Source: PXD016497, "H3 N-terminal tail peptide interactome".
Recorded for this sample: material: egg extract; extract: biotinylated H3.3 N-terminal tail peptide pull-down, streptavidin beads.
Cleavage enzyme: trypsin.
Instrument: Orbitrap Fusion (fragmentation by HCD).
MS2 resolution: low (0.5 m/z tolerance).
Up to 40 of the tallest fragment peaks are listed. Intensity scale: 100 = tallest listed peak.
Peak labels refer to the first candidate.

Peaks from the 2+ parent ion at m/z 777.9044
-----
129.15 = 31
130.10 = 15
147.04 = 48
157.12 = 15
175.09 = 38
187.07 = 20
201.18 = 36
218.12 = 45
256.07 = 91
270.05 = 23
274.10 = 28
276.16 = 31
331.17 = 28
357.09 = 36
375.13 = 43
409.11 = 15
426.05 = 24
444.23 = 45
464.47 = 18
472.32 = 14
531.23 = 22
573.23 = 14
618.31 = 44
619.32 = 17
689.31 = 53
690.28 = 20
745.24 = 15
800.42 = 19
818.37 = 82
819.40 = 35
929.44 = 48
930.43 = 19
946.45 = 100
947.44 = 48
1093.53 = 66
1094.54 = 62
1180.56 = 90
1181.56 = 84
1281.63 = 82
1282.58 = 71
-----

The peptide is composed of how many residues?
The peptide has 15 residues.

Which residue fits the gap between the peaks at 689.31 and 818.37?
The residue mass of glutamate (E) is 129.04, which matches the gap of 129.06.

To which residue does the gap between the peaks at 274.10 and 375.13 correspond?
It works out to 101.03, which fits threonine (T) (residue mass 101.05).

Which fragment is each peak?
218.12 is y2 +AK | 331.17 is y3 +L | 444.23 is y4 +L | 531.23 is y5 +S | 618.31 is y6 +S | 689.31 is y7 +A | 818.37 is y8 +E | 946.45 is y9 +Q | 1093.53 is y10 +F | 1180.56 is y11 +S | 1281.63 is y12 +T | 175.09 is b2 +SS | 274.10 is b3 +V | 375.13 is b4 +T | 800.42 is y8-H2O | 256.07 is b3-H2O | 357.09 is b4-H2O | 147.04 is y1 or a2 | 619.32 is y6 isotope | 690.28 is y7 isotope | 819.40 is y8 isotope | 947.44 is y9 isotope | 1181.56 is y11 isotope | 1282.58 is y12 isotope

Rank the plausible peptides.
SSVTSFQEASSLLAK
Confidence: confident
Close rivals: -

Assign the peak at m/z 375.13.
m/z 375.13 represents b4, namely the first 4 residues (SSVT), charge 1+.